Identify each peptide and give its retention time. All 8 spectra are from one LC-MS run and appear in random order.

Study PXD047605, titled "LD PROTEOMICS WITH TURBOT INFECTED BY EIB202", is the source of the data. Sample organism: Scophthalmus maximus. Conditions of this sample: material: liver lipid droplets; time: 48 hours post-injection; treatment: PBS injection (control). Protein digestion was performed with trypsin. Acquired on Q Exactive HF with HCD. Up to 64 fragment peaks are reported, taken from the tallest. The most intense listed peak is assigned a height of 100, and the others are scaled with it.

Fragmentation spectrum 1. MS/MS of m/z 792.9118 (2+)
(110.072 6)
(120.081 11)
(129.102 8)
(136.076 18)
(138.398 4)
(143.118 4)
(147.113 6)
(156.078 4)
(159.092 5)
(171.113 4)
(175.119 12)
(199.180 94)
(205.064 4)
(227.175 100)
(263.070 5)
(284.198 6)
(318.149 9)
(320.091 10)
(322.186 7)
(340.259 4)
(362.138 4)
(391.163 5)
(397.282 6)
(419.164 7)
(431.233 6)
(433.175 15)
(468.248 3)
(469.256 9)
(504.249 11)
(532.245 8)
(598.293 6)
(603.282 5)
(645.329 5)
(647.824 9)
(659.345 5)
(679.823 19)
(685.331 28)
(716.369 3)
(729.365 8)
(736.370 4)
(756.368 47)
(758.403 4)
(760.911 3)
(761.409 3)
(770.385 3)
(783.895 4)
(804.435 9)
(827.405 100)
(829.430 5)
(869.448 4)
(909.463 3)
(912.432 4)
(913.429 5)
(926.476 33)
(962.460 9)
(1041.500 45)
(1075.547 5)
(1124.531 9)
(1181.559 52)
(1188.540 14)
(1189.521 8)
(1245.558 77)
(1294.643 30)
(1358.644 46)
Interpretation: IIIGM(ox)DVAASEFFR (99%)
Peak identities: 175.119 -> y1 +R | 322.186 -> y2 +F | 469.256 -> y3 +F | 598.293 -> y4 +E | 685.331 -> y5 +S | 756.368 -> y6 +A | 827.405 -> y7 +A | 926.476 -> y8 +V | 1041.500 -> y9 +D | 1188.540 -> y10 +M(ox) | 1245.558 -> y11 +G | 1358.644 -> y12 +I | 679.823 -> y12²⁺ | 736.370 -> y13²⁺ +I | 227.175 -> b2 +II | 340.259 -> b3 +I | 397.282 -> b4 +G | 659.345 -> b6 +M(ox)D | 1124.531 -> y10-CH4SO | 1181.559 -> y11-CH4SO | 1294.643 -> y12-CH4SO | 647.824 -> y12-CH4SO²⁺ | 199.180 -> a2 | 760.911 -> precursor-CH4SO²⁺ | 143.118 -> int. IG-CO | 171.113 -> int. IG | 205.064 -> int. GM(ox) | 263.070 -> int. M(ox)D | 284.198 -> int. IIG | 318.149 -> int. IGM(ox) | 320.091 -> int. GM(ox)D | 362.138 -> int. M(ox)DV | 431.233 -> int. IIGM(ox) | 433.175 -> int. IGM(ox)D | 120.081 -> F immonium | 761.409 -> precursor-CH4SO²⁺ M+1
Retention time: 62.5 min

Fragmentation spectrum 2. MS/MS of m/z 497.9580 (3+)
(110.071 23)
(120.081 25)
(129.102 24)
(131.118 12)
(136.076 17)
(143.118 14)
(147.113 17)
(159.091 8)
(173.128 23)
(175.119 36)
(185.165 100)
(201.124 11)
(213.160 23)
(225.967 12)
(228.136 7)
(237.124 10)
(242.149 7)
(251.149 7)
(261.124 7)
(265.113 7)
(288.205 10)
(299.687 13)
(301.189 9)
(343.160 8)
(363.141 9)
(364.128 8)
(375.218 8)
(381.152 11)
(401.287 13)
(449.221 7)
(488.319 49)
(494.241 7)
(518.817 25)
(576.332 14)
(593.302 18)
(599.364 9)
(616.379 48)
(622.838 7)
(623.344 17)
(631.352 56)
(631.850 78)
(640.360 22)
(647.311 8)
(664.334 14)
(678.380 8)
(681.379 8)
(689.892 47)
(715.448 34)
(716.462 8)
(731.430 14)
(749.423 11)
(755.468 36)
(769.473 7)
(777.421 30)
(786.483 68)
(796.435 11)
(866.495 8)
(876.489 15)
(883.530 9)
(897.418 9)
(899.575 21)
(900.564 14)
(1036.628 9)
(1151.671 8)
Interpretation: LVQDHLAVQSLIR (99%)
Peak identities: 175.119 -> y1 +R | 288.205 -> y2 +I | 401.287 -> y3 +L | 488.319 -> y4 +S | 616.379 -> y5 +Q | 715.448 -> y6 +V | 786.483 -> y7 +A | 899.575 -> y8 +L | 1036.628 -> y9 +H | 518.817 -> y9²⁺ | 576.332 -> y10²⁺ +D | 640.360 -> y11²⁺ +Q | 689.892 -> y12²⁺ +V | 213.160 -> b2 +LV | 593.302 -> b5 +QDH | 777.421 -> b7 +LA | 876.489 -> b8 +V | 299.687 -> y5-H2O²⁺ | 631.352 -> y11-H2O²⁺ | 631.850 -> y11-NH3²⁺ | 681.379 -> y12-NH3²⁺ | 185.165 -> a2 | 173.128 -> int. SL-CO | 201.124 -> int. SL | 228.136 -> int. VQ | 251.149 -> int. HL | 343.160 -> int. VQD | 381.152 -> int. QDH | 110.071 -> H immonium
Retention time: 40.0 min

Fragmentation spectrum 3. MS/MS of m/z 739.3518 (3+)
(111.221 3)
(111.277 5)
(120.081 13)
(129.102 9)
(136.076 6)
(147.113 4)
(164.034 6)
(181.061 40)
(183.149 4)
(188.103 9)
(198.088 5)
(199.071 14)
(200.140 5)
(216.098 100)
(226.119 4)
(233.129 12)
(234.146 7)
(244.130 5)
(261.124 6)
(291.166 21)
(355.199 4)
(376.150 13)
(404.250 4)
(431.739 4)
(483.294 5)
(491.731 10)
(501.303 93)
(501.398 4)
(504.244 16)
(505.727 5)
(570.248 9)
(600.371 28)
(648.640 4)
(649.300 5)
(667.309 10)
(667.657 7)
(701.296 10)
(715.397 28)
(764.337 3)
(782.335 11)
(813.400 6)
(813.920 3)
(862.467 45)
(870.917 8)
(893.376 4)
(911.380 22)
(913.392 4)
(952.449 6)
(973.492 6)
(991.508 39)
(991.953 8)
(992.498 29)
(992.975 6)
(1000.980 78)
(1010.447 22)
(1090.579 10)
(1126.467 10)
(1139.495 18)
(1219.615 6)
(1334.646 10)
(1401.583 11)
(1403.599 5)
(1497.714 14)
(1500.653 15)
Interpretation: SQPYDKYDEVEFDVPIGSK (99%)
Peak identities: 147.113 -> y1 +K | 234.146 -> y2 +S | 291.166 -> y3 +G | 404.250 -> y4 +I | 501.303 -> y5 +P | 600.371 -> y6 +V | 715.397 -> y7 +D | 862.467 -> y8 +F | 431.739 -> y8²⁺ | 991.508 -> y9 +E | 1090.579 -> y10 +V | 1219.615 -> y11 +E | 1334.646 -> y12 +D | 1497.714 -> y13 +Y | 813.400 -> y14²⁺ +K | 870.917 -> y15²⁺ +D | 952.449 -> y16²⁺ +Y | 1000.980 -> y17²⁺ +P | 667.657 -> y17³⁺ | 216.098 -> b2 +SQ | 1126.467 -> b9 | 991.953 -> b17²⁺ | 129.102 -> y1-H2O | 483.294 -> y5-H2O | 973.492 -> y9-H2O | 198.088 -> b2-H2O | 199.071 -> b2-NH3 | 188.103 -> a2 | 226.119 -> int. QP | 233.129 -> int. PY-CO | 244.130 -> int. DK | 261.124 -> int. PY | 355.199 -> int. PIGS | 376.150 -> int. PYD | 504.244 -> int. PYDK | 667.309 -> int. PYDKY | 782.335 -> int. PYDKYD | 120.081 -> F immonium | 136.076 -> Y immonium
Retention time: 45.6 min

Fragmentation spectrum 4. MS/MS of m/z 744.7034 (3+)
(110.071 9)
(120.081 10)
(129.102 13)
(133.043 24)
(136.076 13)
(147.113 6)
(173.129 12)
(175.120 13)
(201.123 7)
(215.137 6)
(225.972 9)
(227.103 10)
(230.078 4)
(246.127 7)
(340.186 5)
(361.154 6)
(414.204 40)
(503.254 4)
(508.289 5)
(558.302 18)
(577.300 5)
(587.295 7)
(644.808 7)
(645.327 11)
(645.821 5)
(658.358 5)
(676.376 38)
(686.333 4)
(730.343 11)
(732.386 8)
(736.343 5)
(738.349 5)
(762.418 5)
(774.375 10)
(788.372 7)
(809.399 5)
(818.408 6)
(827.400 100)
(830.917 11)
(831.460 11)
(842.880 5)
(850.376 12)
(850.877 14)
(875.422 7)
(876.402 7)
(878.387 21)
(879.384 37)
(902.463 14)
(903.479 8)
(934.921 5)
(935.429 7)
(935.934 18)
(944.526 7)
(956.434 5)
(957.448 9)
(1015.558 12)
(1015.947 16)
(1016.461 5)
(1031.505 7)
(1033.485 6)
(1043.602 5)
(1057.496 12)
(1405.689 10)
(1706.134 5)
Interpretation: GPHLTAVPELC(cam)TEPGDSPQAR (90%)
Peak identities: 175.120 -> y1 +R | 558.302 -> y5 | 730.343 -> y7 +GD | 827.400 -> y8 +P | 414.204 -> y8²⁺ | 956.434 -> y9 +E | 1057.496 -> y10 +T | 577.300 -> b6 | 676.376 -> b7 +V | 902.463 -> b9 +PE | 1015.558 -> b10 +L | 508.289 -> b10²⁺ | 1405.689 -> b13 +C(cam)TE | 809.399 -> y8-H2O | 658.358 -> b7-H2O | 215.137 -> int. LT | 227.103 -> int. PE | 340.186 -> int. PEL | 110.071 -> H immonium | 133.043 -> C(cam) immonium
Retention time: 33.1 min

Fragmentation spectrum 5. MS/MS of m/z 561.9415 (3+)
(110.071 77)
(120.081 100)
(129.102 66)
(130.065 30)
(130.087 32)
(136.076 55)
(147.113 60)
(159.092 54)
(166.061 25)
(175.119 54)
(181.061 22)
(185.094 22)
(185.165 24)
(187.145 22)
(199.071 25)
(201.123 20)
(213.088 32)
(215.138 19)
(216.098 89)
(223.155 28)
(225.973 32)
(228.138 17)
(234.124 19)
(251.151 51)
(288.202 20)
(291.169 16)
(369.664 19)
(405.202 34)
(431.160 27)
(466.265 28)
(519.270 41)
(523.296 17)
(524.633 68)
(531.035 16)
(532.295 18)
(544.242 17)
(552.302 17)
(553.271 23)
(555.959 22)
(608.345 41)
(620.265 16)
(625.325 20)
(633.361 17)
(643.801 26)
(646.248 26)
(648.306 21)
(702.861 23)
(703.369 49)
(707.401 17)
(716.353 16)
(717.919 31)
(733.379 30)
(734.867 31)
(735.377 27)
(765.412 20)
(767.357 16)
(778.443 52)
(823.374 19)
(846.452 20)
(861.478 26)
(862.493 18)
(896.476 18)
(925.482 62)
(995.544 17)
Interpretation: SQPDM(ox)AIM(ox)AVNTFVK (99%)
Peak identities: 147.113 -> y1 +K | 608.345 -> y5 | 707.401 -> y6 +V | 778.443 -> y7 +A | 925.482 -> y8 +M(ox) | 734.867 -> y13²⁺ | 216.098 -> b2 +SQ | 646.248 -> b6 | 129.102 -> y1-H2O | 130.087 -> y1-NH3 | 861.478 -> y8-CH4SO | 702.861 -> y13-CH4SO²⁺ | 199.071 -> b2-NH3 | 431.160 -> int. PDM(ox)A | 544.242 -> int. PDM(ox)AI | 120.081 -> F immonium
Retention time: 45.5 min

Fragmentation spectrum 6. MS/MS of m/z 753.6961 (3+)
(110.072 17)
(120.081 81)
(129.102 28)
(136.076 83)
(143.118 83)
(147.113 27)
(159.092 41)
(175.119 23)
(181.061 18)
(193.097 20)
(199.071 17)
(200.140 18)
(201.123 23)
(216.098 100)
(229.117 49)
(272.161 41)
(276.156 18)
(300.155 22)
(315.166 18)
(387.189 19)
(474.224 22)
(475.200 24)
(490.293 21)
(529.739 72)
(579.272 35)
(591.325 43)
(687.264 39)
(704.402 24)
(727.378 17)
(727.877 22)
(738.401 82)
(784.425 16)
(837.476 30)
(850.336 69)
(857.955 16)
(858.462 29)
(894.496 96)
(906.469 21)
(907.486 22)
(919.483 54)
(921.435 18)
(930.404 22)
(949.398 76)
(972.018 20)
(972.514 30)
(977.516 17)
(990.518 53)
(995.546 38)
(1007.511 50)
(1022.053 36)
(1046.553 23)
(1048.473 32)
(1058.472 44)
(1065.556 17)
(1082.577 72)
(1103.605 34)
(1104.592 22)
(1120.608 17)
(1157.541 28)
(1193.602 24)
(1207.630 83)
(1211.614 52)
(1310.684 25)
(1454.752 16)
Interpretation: WGDAGAEYVVESTGVFTTIEK (99%)
Peak identities: 147.113 -> y1 +K | 276.156 -> y2 +E | 490.293 -> y4 +TI | 591.325 -> y5 +T | 738.401 -> y6 +F | 837.476 -> y7 +V | 894.496 -> y8 +G | 995.546 -> y9 +T | 1082.577 -> y10 +S | 1211.614 -> y11 +E | 1310.684 -> y12 +V | 687.264 -> b7 | 850.336 -> b8 +Y | 949.398 -> b9 +V | 1048.473 -> b10 +V | 129.102 -> y1-H2O | 977.516 -> y9-H2O | 1065.556 -> y10-NH3 | 1193.602 -> y11-H2O | 906.469 -> y17-H2O²⁺ | 201.123 -> int. VE-CO | 229.117 -> int. VE | 120.081 -> F immonium | 136.076 -> Y immonium | 159.092 -> W immonium
Retention time: 68.9 min

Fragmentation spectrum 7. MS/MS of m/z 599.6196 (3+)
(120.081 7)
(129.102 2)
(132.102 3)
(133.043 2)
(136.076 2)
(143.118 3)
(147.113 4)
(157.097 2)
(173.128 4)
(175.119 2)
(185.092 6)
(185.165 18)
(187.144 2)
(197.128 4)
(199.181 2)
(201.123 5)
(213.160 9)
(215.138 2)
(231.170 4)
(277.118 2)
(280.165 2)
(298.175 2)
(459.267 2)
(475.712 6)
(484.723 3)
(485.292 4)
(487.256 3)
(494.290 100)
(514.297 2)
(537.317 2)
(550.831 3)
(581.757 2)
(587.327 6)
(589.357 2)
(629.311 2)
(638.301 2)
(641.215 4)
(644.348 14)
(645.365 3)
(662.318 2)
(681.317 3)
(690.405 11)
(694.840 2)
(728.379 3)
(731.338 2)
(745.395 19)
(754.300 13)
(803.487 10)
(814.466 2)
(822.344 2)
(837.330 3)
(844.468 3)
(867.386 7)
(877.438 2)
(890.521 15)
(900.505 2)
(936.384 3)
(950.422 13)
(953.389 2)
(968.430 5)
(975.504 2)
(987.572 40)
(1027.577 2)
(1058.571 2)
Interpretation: FDTANLC(cam)MVTGGANLGR (99%)
Peak identities: 175.119 -> y1 +R | 459.267 -> y4 +NLG | 587.327 -> y6 +GA | 644.348 -> y7 +G | 745.395 -> y8 +T | 844.468 -> y9 +V | 975.504 -> y10 +M | 662.318 -> b6 | 822.344 -> b7 +C(cam) | 953.389 -> b8 +M | 120.081 -> F immonium | 133.043 -> C(cam) immonium
Looks chimeric with: VLPSITTEVLK/2 at m/z 600.37, with 147.113 -> y1 | 213.160 -> b2 | 589.357 -> y5 | 690.405 -> y6 | 803.487 -> y7 | 890.521 -> y8 | 987.572 -> y9
Retention time: 49.6 min

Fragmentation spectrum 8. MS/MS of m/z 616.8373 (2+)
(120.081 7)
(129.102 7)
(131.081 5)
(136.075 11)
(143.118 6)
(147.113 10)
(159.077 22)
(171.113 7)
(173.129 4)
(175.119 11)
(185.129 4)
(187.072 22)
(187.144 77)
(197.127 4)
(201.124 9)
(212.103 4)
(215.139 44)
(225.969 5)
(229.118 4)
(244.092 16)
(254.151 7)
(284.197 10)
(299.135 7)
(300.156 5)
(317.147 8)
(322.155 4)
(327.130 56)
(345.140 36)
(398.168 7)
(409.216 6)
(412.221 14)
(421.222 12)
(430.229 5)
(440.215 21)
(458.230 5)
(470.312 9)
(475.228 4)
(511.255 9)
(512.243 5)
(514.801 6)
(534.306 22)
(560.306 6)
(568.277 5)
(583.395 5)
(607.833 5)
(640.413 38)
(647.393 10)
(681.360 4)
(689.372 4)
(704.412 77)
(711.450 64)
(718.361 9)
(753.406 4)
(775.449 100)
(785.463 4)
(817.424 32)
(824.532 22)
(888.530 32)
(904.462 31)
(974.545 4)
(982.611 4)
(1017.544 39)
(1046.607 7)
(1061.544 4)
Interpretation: DAGTIAGLIVM(ox)R (99%)
Peak identities: 175.119 -> y1 +R | 322.155 -> y2 +M(ox) | 421.222 -> y3 +V | 534.306 -> y4 +I | 647.393 -> y5 +L | 704.412 -> y6 +G | 775.449 -> y7 +A | 888.530 -> y8 +I | 1046.607 -> y10 +GT | 187.072 -> b2 +DA | 244.092 -> b3 +G | 345.140 -> b4 +T | 458.230 -> b5 +I | 470.312 -> y4-CH4SO | 583.395 -> y5-CH4SO | 640.413 -> y6-CH4SO | 711.450 -> y7-CH4SO | 824.532 -> y8-CH4SO | 982.611 -> y10-CH4SO | 514.801 -> y10-H2O²⁺ | 327.130 -> b4-H2O | 440.215 -> b5-H2O | 511.255 -> b6-H2O | 568.277 -> b7-H2O | 681.360 -> b8-H2O | 159.077 -> a2 | 317.147 -> a4 | 430.229 -> a5 | 607.833 -> precursor-H2O²⁺ | 143.118 -> int. GL-CO | 171.113 -> int. GL | 185.129 -> int. IA | 187.144 -> int. TI-CO | 197.127 -> int. TI-H2O | 215.139 -> int. TI | 284.197 -> int. GLI
Retention time: 50.6 min